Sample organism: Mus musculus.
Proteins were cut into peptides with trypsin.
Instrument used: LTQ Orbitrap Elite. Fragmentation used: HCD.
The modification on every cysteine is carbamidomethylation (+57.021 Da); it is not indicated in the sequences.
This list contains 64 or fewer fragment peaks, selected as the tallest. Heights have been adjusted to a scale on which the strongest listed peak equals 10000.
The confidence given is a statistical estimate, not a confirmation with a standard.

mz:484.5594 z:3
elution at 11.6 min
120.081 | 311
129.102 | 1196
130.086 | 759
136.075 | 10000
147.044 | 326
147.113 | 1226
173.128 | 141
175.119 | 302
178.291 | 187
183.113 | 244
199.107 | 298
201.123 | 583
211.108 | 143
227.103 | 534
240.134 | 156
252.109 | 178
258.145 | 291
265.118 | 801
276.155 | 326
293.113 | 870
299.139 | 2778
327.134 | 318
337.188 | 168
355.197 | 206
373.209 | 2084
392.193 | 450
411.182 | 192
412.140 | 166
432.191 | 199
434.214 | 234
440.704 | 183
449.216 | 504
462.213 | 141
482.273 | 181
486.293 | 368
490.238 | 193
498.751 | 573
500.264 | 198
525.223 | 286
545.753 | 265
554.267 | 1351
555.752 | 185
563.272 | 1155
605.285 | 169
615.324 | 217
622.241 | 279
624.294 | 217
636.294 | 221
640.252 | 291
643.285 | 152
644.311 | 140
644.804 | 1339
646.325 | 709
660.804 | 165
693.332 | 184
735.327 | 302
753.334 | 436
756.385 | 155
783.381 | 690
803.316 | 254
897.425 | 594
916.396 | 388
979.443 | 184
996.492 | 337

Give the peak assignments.
y1 +K = 147.113; y2 +E = 276.155; y3 +P = 373.209; y4 +L = 486.293; y5 +C = 646.325; y6 +H = 783.381; y6(2+) = 392.193; y7 +N = 897.425; y7(2+) = 449.216; y8 +V = 996.492; y8(2+) = 498.751; y9(2+) +E = 563.272; y10(2+) +Y = 644.804; b2 +YY = 327.134; y1-H2O = 129.102; y1-NH3 = 130.086; y2-H2O = 258.145; y3-H2O = 355.197; y7-NH3(2+) = 440.704; y8-NH3(2+) = 490.238; y9-H2O(2+) = 554.267; y10-NH3(2+) = 636.294; a2 = 299.139; internal-PE-CO = 199.107; internal-PE = 227.103; internal-NH = 252.109; internal-YE-CO = 265.118; internal-YE = 293.113; internal-HCL = 411.182; internal-NHC = 412.140; internal-NHCL = 525.223; immonium Y = 136.075

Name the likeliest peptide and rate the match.
YYEVNHCLPEK (high)

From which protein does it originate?
Piwi-like protein 2 (Piwil2, Q8CDG1), residues 797 to 807.

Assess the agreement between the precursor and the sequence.
Taking 484.5590 as the calculated m/z, the error equals +0.9 ppm.

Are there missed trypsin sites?
None were missed.